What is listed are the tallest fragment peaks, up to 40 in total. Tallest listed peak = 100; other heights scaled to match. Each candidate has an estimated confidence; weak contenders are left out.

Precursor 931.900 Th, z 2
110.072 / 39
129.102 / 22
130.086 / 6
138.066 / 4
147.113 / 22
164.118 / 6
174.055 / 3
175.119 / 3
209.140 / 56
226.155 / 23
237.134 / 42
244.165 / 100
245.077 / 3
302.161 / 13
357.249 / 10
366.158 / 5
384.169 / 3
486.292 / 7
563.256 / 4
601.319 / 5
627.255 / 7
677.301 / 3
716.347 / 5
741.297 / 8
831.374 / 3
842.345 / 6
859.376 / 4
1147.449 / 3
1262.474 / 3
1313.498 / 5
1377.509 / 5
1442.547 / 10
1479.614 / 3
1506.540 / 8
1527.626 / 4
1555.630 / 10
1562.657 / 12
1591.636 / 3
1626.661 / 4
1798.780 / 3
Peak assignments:
147.113 → y1
244.165 → y2
357.249 → y3
486.292 → y4
601.319 → y5
716.347 → y6
831.374 → y7
1479.614 → y12
1626.661 → y13
237.134 → b2
384.169 → b3
627.255 → b5
741.297 → b6
842.345 → b7
1147.449 → b9
1262.474 → b10
1377.509 → b11
1506.540 → b12
129.102 → y1-H2O
130.086 → y1-NH3
226.155 → y2-H2O
1562.657 → y13-CH4SO
366.158 → b3-H2O
563.256 → b5-CH4SO
677.301 → b6-CH4SO
1313.498 → b11-CH4SO
1442.547 → b12-CH4SO
1555.630 → b13-CH4SO
209.140 → a2
245.077 → internal DE
110.072 → imm(H)
Leading candidate: HVM(ox)NENTW(kyn)DDDELPK 0.90
Mods: oxidation on M3 and oxidation to kynurenine on W8
Formula: C77H115N21O31S
Residues the ladder does not order: H1-V2, N4-E5

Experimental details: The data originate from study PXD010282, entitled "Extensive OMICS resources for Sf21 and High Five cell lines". The study covers Spodoptera frugiperda and Trichoplusia ni. Protease for the digest: trypsin. Fragment m/z values are singly charged equivalents where a charge could be assigned, and as recorded otherwise.